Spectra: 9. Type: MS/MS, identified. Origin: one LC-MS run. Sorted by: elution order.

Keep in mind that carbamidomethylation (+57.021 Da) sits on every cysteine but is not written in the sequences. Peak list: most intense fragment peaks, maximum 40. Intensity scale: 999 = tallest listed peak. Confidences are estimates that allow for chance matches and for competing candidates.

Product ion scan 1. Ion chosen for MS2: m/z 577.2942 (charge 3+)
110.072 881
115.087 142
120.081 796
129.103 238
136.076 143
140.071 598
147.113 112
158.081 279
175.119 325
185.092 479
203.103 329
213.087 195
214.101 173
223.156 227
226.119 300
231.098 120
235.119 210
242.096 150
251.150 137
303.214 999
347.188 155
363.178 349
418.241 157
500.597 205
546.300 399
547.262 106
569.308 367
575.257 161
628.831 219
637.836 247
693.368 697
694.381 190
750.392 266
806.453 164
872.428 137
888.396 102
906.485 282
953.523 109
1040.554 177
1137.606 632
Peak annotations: 175.12 [y1 +R], 303.21 [y2 +K], 418.24 [y3 +D], 546.30 [y4 +Q], 693.37 [y5 +F], 347.19 [y5^2], 806.45 [y6 +L], 953.52 [y7 +F], 1040.55 [y8 +S], 1137.61 [y9 +P], 569.31 [y9^2], 637.84 [y10^2 +H], 750.39 [y12^2 +PQ], 500.60 [y12^3], 231.10 [b2 +Q[Deamidated]T], 628.83 [y10-H2O^2], 213.09 [b2-H2O], 575.26 [b5-H2O], 203.10 [a2], 185.09 [int. PS], 226.12 [int. PQ], 235.12 [int. HP], 363.18 [int. PQH], 547.26 [int. PQHPS], 110.07 [Imm-H], 120.08 [Imm-F]
Call: Q[Deamidated]TPQHPSFLFQDKR - 99%
Order not shown by the fragments: Q1-T2, P3-Q4

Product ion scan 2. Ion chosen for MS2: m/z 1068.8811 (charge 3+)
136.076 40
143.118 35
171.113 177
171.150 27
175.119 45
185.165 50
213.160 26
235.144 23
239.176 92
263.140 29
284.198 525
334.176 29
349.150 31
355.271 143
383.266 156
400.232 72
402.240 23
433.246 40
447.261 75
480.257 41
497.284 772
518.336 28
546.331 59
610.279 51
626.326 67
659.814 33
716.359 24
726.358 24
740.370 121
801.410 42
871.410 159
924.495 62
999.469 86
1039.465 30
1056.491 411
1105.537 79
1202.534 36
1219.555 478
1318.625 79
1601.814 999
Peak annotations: 175.12 [y1 +R], 400.23 [y4 +PGA], 497.28 [y5 +P], 626.33 [y6 +E], 740.37 [y7 +N], 871.41 [y8 +M], 999.47 [y9 +Q], 1056.49 [y10 +G], 1219.56 [y11 +Y], 610.28 [y11^2], 1318.63 [y12 +V], 659.81 [y12^2], 716.36 [y13^2 +L], 1601.81 [y15 +VA], 801.41 [y15^2], 480.26 [y5-NH3], 1039.47 [y10-NH3], 1202.53 [y11-NH3], 143.12 [int. VA-CO], 171.11 [int. VA], 185.17 [int. VI-CO], 213.16 [int. VI], 235.14 [int. VY-CO], 263.14 [int. VY], 284.20 [int. VAL], 349.15 [int. YGQ], 383.27 [int. VALV], 433.25 [int. LVYG], 447.26 [int. ALVY], 136.08 [Imm-Y]
Call: M[Oxidation]IESGVINLKDATSKVALVYGQMNEPPGAR - 90%
Order not shown by the fragments: M1-K15, V16-A17, P27-A29

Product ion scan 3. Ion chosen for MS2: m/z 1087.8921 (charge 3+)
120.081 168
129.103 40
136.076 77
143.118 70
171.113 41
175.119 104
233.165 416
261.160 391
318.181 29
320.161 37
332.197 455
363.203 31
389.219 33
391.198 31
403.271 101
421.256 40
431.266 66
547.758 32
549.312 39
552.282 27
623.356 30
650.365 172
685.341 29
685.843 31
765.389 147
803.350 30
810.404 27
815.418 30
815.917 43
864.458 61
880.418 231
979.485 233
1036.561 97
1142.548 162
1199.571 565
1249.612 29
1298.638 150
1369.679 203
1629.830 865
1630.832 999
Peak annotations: 175.12 [y1 +R], 421.26 [y3 +FV], 549.31 [y4 +Q], 650.37 [y5 +T], 765.39 [y6 +D], 880.42 [y7 +D], 979.49 [y8 +V], 1142.55 [y9 +Y], 1199.57 [y10 +G], 1298.64 [y11 +V], 1369.68 [y12 +A], 685.34 [y12^2], 1629.83 [y14 +FI], 815.42 [y14^2], 143.12 [int. AV-CO], 171.11 [int. AV], 233.17 [int. FI-CO], 261.16 [int. FI], 320.16 [int. VGY], 332.20 [int. FIA], 391.20 [int. AVGY], 431.27 [int. FIAV], 120.08 [Imm-F], 136.08 [Imm-Y], 685.84 [y12^2+i], 815.92 [y14^2+i], 1630.83 [y14+i]
Call: [Acetyl]-FYTSVSRPGRGEPRFIAVGYVDDTQFVR - 90%
Order not shown by the fragments: F1-R14, F15-I16, F26-V27

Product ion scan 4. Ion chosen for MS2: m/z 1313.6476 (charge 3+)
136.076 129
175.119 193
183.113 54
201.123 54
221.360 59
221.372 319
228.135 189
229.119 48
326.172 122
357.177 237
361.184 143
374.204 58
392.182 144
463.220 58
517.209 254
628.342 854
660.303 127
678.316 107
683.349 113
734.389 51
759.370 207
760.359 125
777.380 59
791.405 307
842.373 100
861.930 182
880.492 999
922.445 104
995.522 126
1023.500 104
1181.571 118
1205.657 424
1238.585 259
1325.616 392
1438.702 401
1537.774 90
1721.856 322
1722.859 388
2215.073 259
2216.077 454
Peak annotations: 175.12 [y1 +R], 361.18 [y3 +AD], 628.34 [y6 +PGI], 791.41 [y7 +Y], 922.45 [y8 +M], 1023.50 [y9 +T], 1181.57 [y11 +GT], 1238.59 [y12 +G], 1325.62 [y13 +S], 1438.70 [y14 +L], 1537.77 [y15 +V], 2215.07 [y21], 357.18 [int. GIAD], 392.18 [int. DLY], 463.22 [int. DLYA], 136.08 [Imm-Y], 2216.08 [y21+i]
Call: TFNSIM[Oxidation]KCDVDIRKDLYANTVLSGGTTMYPGIADR - 90%
Order not shown by the fragments: T1-K14, D15-T20, G25-T26, P30-I32, A33-D34

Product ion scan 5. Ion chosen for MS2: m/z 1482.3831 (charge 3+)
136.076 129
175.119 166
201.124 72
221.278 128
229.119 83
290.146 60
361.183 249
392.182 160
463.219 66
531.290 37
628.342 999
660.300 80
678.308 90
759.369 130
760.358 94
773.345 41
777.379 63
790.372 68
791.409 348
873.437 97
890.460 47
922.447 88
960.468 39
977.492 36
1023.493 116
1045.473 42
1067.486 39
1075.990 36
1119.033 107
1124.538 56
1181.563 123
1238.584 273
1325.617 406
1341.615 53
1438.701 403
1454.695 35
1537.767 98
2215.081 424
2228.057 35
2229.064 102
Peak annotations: 175.12 [y1 +R], 290.15 [y2 +D], 361.18 [y3 +A], 531.29 [y5 +GI], 628.34 [y6 +P], 791.41 [y7 +Y], 922.45 [y8 +M], 1023.49 [y9 +T], 1124.54 [y10 +T], 1181.56 [y11 +G], 1238.58 [y12 +G], 1325.62 [y13 +S], 1438.70 [y14 +L], 1537.77 [y15 +V], 2215.08 [y21], 1454.70 [b24^2], 201.12 [int. SI], 229.12 [int. DI], 392.18 [int. DLY], 463.22 [int. DLYA], 136.08 [Imm-Y]
Call: [Acetyl]-IHETTFNSIMKCDVDIRKDLYANTVLSGGTTMYPGIADR - 90%
Order not shown by the fragments: I1-K18, D19-T24, G35-I36

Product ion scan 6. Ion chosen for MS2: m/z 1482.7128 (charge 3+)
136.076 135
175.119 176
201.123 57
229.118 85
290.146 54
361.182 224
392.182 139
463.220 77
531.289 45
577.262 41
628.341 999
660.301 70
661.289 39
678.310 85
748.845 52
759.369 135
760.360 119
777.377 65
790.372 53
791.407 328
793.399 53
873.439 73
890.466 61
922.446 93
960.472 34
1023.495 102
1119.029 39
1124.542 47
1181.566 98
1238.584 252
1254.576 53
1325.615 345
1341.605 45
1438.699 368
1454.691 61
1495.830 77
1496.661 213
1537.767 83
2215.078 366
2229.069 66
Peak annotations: 175.12 [y1 +R], 290.15 [y2 +D], 361.18 [y3 +A], 531.29 [y5 +GI], 628.34 [y6 +P], 791.41 [y7 +Y], 922.45 [y8 +M], 1023.50 [y9 +T], 1124.54 [y10 +T], 1181.57 [y11 +G], 1238.58 [y12 +G], 1325.62 [y13 +S], 1438.70 [y14 +L], 1537.77 [y15 +V], 2215.08 [y21], 201.12 [int. SI], 229.12 [int. DI], 392.18 [int. DLY], 463.22 [int. DLYA], 136.08 [Imm-Y]
Call: [Carbamyl]-IHETTFNSIMKCDVDIRKDLYANTVLSGGTTMYPGIADR - 90%
Order not shown by the fragments: I1-K18, D19-T24, G35-I36

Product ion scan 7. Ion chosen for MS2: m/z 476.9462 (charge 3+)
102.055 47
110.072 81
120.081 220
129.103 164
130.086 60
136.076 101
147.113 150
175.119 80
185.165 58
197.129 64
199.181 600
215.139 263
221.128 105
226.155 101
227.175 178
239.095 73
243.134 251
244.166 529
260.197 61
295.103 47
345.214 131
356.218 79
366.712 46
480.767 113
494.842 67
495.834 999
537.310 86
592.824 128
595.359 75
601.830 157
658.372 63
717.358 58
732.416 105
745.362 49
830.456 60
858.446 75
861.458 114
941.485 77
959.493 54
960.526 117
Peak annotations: 147.11 [y1 +K], 244.17 [y2 +P], 345.21 [y3 +T], 595.36 [y5 +HL], 732.42 [y6 +H], 366.71 [y6^2], 861.46 [y7 +E], 960.53 [y8 +V], 480.77 [y8^2], 537.31 [y9^2 +L], 601.83 [y10^2 +E], 658.37 [y11^2 +L], 227.18 [b2 +LL], 356.22 [b3 +E], 129.10 [y1-H2O], 130.09 [y1-NH3], 226.16 [y2-H2O], 592.82 [y10-H2O^2], 199.18 [a2], 197.13 [int. LT-H2O], 215.14 [int. LT], 243.13 [int. LE], 102.06 [Imm-E], 110.07 [Imm-H]
Call: LLELVEHHLTPK - 99%
Order not shown by the fragments: H8-L9

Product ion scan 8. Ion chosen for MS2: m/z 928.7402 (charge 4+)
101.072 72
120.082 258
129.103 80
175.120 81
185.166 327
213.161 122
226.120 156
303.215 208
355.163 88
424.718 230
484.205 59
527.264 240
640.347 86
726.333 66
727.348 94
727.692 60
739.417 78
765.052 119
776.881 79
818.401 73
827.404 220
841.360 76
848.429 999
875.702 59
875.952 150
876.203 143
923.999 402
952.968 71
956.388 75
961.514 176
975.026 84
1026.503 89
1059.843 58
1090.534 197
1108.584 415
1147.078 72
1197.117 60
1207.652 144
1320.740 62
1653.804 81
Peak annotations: 175.12 [y1 +R], 303.22 [y2 +K], 848.43 [y7], 424.72 [y7^2], 961.51 [y8 +L], 1108.58 [y9 +F], 1207.65 [y10 +V], 1320.74 [y11 +L], 924.00 [y16^2], 875.70 [y30^4], 213.16 [b2 +LV], 185.17 [a2], 226.12 [int. PQ], 355.16 [int. PQE], 484.21 [int. PQEE], 527.26 [int. PPGFQ], 640.35 [int. PPGFQL], 726.33 [int. PQEEEL], 101.07 [Imm-Q], 120.08 [Imm-F], 875.95 [y30^4+i], 876.20 [y30^4+2i]
Call: LVPQEEELDDQKIQVTPPGFQLVFLPFADDKR - 90%
Order not shown by the fragments: L1-V2, P3-T16, P17-Q21, P26-D30

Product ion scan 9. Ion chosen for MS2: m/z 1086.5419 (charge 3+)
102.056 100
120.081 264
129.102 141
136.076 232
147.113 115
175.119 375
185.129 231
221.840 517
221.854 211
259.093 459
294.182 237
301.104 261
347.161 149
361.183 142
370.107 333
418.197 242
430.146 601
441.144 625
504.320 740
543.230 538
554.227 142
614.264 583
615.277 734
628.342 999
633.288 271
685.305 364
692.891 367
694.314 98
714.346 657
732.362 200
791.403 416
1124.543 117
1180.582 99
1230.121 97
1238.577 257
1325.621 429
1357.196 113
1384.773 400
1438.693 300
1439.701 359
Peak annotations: 175.12 [y1 +R], 361.18 [y3 +AD], 628.34 [y6 +PGI], 791.40 [y7 +Y], 1124.54 [y10 +TTM], 1238.58 [y12 +GG], 1325.62 [y13 +S], 1438.69 [y14 +L], 614.26 [b5-H2O], 1439.70 [b26-H2O^2], 136.08 [Imm-Y]
Call: KCDIDIRKDLYANNVLSGGTTMYPGIADR picked at isotope +1 - 90%
Order not shown by the fragments: K1-V15, T20-M22, P24-I26, A27-D28

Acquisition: The sample derives from Homo sapiens. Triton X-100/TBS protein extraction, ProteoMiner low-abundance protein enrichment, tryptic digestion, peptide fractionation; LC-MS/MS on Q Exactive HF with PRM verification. The sample: material: kidney tissue; method: LC-MS/MS, Q Exactive HF. The data were collected using HCD fragmentation.